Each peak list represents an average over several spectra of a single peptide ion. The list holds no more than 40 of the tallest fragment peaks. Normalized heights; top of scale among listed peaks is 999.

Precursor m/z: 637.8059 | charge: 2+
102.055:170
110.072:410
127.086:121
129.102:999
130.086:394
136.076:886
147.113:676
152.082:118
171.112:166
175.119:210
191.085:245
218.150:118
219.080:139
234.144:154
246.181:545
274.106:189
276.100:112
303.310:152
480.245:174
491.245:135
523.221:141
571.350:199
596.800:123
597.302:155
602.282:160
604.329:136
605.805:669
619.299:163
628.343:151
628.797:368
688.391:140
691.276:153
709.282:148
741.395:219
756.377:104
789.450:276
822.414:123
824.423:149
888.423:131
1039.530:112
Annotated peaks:
102.055,imm. E
110.072,imm. H
129.102,y1-H2O
130.086,y1-NH3
147.113,y1
234.144,y2
274.106,b3
491.245,y4
602.282,y10 2+
604.329,y5
605.805,prec-CH4SO 2+
628.797,prec-H2O 2+
741.395,y6
824.423,y7-CH4SO
888.423,y7
Best candidate: ASDLM(+15.99)HLEQSK
Chance of being right: 0.99
PTMs: oxidation on M5
Elemental formula: C52H87N15O20S
Monoisotopic mass: 1273.5973 Da
Bonds covered: 8 of 10
Residues the ladder does not order: S2-D3, E8-Q9

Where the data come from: The biological material was derived from Escherichia coli. Fragmentation: HCD.